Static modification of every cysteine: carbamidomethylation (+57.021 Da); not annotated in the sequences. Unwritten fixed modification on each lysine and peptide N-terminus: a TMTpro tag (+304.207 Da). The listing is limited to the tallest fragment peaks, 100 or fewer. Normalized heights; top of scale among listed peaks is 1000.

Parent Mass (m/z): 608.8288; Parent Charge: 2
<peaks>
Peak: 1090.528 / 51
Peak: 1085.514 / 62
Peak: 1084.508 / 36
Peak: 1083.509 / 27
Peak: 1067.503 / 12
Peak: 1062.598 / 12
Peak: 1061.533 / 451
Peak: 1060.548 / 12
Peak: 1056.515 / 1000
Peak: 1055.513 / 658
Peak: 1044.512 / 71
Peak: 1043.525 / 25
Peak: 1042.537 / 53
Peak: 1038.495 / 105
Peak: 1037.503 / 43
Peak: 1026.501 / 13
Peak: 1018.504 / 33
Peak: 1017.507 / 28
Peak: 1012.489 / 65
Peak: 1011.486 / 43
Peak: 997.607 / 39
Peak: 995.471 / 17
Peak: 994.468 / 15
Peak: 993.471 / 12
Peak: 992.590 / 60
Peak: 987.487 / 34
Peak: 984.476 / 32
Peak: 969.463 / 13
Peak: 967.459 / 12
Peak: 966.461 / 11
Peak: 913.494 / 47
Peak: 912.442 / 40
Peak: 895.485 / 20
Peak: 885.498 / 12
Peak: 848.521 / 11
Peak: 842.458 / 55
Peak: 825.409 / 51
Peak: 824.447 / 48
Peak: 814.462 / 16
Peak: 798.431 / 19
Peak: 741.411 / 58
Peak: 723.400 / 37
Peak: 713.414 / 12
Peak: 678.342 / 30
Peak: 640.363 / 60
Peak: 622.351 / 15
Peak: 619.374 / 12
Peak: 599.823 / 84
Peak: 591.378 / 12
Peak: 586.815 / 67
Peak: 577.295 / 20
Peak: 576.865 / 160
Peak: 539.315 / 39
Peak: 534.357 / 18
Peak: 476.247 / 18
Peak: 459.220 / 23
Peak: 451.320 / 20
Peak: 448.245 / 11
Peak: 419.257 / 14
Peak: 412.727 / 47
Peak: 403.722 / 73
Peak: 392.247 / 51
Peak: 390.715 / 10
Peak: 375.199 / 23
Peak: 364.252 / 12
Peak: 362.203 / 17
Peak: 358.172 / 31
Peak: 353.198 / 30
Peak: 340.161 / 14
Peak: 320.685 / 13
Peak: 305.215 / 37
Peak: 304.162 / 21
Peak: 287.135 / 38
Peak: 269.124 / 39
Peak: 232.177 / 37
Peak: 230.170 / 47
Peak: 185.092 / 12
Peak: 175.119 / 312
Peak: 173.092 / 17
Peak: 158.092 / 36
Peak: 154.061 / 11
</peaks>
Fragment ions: y1 (175.119), y2 (304.162), y3 (375.199), y4 (476.247), y5 (577.295), y6 (678.342), y7 (825.409), b1 (392.247), b2 (539.315), b3 (640.363), b4 (741.411), b5 (842.458), b6 (913.494), b7 (1042.537), y1-NH3 (158.092), y2-NH3 (287.135), y3-NH3 (358.172), y4-NH3 (459.220), b3-H2O (622.351), b4-H2O (723.400), b5-H2O (824.447), b6-H2O (895.485), a1 (364.252), a4 (713.414), a5 (814.462), a6 (885.498), parent-H2O++ (599.823), whole tag (305.215)
Ranking:
* SFTTTAER: 99%
Modifications: only the fixed ones
Molecular formula: C46[13C]7H86N12[15N]2O18
Calculated mass: 1215.6420 Da
Error: +0.9 ppm
Cleavages seen: 7 of 7
Specificity: one end was not made by the enzyme
Order not shown by the fragments: none

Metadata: Species: Mus musculus. The study tests whether alpha-lipoic acid (LA) mitigates copper overload in mouse 3T3-L1 preadipocytes lacking the copper transporter Atp7a, comparing it with the copper chelator bathocuproinedisulfonate (BCS). Wild type and Atp7a knockout cells were treated with or without LA or BCS for 10 days, and their proteomes were compared by TMT-labelled and DIA proteomics. Sample details: strain: 3T3-L1; material: preadipocytes; method: TMTpro labelling, no fractionation. Protein cleavage by trypsin. Frag. method: HCD.